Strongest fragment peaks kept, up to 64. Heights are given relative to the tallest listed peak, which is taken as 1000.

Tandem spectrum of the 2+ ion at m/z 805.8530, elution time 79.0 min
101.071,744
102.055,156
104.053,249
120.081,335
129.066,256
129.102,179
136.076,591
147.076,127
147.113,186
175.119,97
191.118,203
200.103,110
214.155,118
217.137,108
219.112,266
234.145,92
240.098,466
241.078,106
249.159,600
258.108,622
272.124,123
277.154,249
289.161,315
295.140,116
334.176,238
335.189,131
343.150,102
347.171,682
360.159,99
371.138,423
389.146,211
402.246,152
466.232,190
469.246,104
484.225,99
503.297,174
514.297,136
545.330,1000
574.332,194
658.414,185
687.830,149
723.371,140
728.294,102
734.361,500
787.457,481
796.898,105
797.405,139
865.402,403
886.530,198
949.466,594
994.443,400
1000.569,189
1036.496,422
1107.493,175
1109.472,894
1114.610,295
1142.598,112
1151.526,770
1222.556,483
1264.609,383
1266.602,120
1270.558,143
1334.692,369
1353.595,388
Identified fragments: {"175.119": "y1 +R", "289.161": "y3 +GG", "402.246": "y4 +L", "503.297": "y5 +T", "574.332": "y6 +A", "734.361": "y7 +C[+57.0215]", "865.402": "y8 +M", "994.443": "y9 +E", "1109.472": "y10 +D", "1222.556": "y11 +L", "1353.595": "y12 +M", "258.108": "b2 +EQ", "389.146": "b3 +M", "240.098": "b2-H2O", "371.138": "b3-H2O", "484.225": "b4-H2O", "728.294": "b6-H2O", "102.055": "a1", "360.159": "internal MLD", "101.071": "imm(Q)", "104.053": "imm(M)"}
Interpretation: EQMLDEMC[+57.0215]ATLGGR
Certainty: confident, 99%
PTMs: carbamidomethylation on C8
Chemical formula: C63H107N19O24S3
Calculated mass: 1609.6898 Da
Mass error: +1.0 ppm
Matched intensity: 39%
Neutral mass: 1609.691 Da
Order taken from the database: E1-Q2
Looks chimeric with: FAQIDSPESGIMTSK [z=2] - y1 147.113, b2 219.112, y2 234.145, b3 347.171, y4 466.232, y7 723.371, y9 949.466, y10 1036.496, y11 1151.526, y12 1264.609

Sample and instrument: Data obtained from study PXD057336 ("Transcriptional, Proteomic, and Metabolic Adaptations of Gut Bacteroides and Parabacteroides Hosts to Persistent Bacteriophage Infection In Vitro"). Proteolysis: trypsin. The mass spectrometer used was Orbitrap Exploris 480, with HCD as the fragmentation method.